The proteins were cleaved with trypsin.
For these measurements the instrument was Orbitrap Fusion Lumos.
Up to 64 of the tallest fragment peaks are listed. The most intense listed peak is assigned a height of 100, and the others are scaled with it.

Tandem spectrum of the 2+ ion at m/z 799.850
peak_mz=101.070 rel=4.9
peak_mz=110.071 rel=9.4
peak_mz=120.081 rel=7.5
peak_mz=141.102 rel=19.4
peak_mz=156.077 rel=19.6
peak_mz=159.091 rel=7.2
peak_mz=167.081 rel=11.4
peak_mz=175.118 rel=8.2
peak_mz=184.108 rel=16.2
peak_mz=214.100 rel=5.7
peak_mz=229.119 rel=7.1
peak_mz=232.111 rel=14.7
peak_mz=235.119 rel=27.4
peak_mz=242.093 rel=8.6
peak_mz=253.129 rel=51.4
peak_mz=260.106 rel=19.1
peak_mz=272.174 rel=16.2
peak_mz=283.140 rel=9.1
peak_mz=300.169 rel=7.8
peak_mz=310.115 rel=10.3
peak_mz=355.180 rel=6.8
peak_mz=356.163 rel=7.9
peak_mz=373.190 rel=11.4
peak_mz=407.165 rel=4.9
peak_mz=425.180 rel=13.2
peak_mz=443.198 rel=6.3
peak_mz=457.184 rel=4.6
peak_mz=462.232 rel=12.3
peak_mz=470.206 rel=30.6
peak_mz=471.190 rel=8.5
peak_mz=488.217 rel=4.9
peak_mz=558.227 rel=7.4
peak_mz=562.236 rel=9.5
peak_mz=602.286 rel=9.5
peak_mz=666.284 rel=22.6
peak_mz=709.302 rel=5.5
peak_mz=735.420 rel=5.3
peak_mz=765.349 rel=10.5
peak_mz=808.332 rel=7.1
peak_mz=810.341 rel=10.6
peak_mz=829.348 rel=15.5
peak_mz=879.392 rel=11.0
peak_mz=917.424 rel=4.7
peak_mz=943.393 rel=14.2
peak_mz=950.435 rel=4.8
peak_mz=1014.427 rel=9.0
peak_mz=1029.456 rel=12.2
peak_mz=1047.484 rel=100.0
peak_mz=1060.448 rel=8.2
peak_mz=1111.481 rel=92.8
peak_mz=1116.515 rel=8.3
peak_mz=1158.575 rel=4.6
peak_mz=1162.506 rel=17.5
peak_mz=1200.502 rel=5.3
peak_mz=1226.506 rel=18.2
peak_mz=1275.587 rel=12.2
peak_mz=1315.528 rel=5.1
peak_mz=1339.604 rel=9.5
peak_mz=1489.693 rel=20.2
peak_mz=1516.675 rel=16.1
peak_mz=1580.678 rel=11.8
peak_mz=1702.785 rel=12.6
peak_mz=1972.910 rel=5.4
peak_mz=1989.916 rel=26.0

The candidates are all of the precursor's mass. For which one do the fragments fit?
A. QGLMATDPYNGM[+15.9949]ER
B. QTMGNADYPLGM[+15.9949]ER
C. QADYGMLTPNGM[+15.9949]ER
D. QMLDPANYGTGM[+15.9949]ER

Option D: QMLDPANYGTGM[+15.9949]ER. Matched b and y fragment ions: 2 for A, 1 for B, 1 for C and 10 for D.

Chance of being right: 99%
Interpreted peaks: 101.070 = a1, 175.118 = y1, 232.111 = a2, 242.093 = b2-H2O, 260.106 = b2, 283.140 = internal PAN, 355.180 = b3-H2O, 356.163 = b3-NH3, 373.190 = b3, 470.206 = b4-H2O, 471.190 = b4-NH3, 488.217 = b4, 602.286 = y6-CH4SO, 666.284 = y6, 765.349 = y7-CH4SO, 829.348 = y7, 879.392 = y8-CH4SO, 943.393 = y8, 950.435 = y9-CH4SO, 1014.427 = y9, 1047.484 = y10-CH4SO, 1111.481 = y10, 1162.506 = y11-CH4SO, 1226.506 = y11, 1275.587 = y12-CH4SO